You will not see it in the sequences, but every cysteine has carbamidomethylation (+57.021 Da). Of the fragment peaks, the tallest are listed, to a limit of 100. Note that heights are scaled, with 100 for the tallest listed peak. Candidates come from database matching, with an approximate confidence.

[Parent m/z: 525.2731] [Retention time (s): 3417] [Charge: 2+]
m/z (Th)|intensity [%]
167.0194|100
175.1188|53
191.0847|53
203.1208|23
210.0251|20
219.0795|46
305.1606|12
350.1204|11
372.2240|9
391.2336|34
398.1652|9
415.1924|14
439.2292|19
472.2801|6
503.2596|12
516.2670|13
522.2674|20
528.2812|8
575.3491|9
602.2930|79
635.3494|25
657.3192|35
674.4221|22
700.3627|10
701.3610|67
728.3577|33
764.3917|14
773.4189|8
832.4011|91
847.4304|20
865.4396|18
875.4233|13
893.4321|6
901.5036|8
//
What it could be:
1. (fo)-RTELEAFR	85%
2. anything else	15%
Error: +1.4 ppm
Bonds covered: 7 of 7
Stretches of unproven order: none
Peak annotations: y1 (175.1188), y4 (522.2674), y5 (635.3494), y6 (764.3917), y7 (865.4396), b3 (415.1924), b4 (528.2812), b5 (657.3192), b6 (728.3577), b7 (875.4233), y2-NH3 (305.1606), y7-H2O (847.4304), b3-NH3 (398.1652), a6 (700.3627), precursor-H2O^2 (516.2670)

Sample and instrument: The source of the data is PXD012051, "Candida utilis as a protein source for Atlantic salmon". Species sampled: Salmo salar. Experimental condition: material: blood plasma. Protein cleavage by trypsin. Spectra were acquired on Q Exactive.